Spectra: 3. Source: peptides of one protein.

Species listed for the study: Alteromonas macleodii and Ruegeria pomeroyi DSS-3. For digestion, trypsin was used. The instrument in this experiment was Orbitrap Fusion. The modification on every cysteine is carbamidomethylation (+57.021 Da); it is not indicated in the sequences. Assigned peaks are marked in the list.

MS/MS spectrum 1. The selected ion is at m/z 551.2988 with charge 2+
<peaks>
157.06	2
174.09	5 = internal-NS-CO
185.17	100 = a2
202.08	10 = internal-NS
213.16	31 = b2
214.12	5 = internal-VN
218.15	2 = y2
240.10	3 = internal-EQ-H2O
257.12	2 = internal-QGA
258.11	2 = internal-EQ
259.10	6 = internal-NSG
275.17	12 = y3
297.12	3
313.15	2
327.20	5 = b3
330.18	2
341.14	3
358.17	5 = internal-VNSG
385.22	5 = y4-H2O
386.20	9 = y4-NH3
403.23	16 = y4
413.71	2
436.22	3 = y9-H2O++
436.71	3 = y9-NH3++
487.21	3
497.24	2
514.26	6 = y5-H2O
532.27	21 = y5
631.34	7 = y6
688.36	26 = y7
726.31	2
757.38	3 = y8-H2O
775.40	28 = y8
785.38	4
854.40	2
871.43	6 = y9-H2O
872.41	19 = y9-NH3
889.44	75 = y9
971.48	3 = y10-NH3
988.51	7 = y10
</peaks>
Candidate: LVNSGVEQGAK (prob. 0.99)

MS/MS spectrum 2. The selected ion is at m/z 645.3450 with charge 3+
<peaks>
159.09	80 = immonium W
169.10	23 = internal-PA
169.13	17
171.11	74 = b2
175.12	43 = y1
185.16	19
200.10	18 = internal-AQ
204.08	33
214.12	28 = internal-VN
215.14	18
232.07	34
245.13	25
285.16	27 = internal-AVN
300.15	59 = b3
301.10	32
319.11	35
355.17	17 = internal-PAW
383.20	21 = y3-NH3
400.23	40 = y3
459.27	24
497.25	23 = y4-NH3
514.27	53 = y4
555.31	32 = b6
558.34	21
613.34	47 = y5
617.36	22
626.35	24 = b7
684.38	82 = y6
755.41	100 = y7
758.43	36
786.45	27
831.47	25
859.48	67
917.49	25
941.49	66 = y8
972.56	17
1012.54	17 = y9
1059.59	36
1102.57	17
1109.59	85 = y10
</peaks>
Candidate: AVEIAAAAQPAWAAVNPQR (prob. 0.99)
Likely co-fragmented peptide: CASITGGWVALR (2+), giving b2 232.07, b3 319.11, y7 758.43, y8 859.48, y9 972.56, y10 1059.59

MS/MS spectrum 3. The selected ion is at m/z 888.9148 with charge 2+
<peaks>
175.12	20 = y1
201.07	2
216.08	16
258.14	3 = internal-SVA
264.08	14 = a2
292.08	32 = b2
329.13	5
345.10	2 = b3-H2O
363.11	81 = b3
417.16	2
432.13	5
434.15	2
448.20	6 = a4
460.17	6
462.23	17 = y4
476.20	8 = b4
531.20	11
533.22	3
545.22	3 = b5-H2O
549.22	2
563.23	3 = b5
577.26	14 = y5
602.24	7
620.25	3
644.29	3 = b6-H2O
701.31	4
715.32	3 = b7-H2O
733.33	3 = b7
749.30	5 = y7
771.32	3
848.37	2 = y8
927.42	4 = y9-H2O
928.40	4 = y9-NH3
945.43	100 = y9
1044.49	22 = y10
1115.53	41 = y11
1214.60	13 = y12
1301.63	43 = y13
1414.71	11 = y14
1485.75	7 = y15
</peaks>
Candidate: CMAISVAVPVGDDTADR (prob. 0.99)

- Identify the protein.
  methylmalonate-semialdehyde dehydrogenase (CoA acylating) (mmsA, Q5LRC6, Ruegeria pomeroyi).

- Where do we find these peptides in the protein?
  AVEIAAAAQPAWAAVNPQR (46-64), CMAISVAVPVGDDTADR (281-297), LVNSGVEQGAK (337-347).

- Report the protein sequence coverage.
  9% coverage, from 47 of 499 residues.